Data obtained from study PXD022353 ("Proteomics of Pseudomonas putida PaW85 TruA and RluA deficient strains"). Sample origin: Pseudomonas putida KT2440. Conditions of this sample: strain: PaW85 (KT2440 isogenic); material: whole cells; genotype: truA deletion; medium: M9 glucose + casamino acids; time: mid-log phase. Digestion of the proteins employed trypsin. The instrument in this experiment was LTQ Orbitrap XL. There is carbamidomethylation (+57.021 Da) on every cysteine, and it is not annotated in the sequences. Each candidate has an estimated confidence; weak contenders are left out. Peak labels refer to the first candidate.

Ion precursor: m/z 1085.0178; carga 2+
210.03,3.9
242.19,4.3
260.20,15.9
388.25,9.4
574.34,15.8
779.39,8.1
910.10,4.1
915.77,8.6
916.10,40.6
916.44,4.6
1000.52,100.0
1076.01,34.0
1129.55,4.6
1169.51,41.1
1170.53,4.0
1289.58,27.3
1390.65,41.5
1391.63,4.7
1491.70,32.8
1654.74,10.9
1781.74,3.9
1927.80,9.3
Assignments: y2 +LK = 260.20, y3 +Q = 388.25, y4 +W = 574.34, y9 = 1000.52, y10 +E = 1129.55, y11 +C = 1289.58, y12 +T = 1390.65, y13 +T = 1491.70, y14 +Y = 1654.74, b2 +LK = 242.19, b7 = 779.39, b10 +TCE = 1169.51, parent-H2O^2 = 1076.01
Top candidate: LKDGTYTTCEPGSNAWQLK
P(correct): 0.99
Modified residues: only the fixed ones
Molecular formula: C94H145N25O32S
Share of listed intensity explained: 80%
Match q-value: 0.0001
Organism: Pseudomonas putida
Neutral mass: 2168.021 Da
Residues the ladder does not order: L1-K2, D3-T5, P11-A15, L18-K19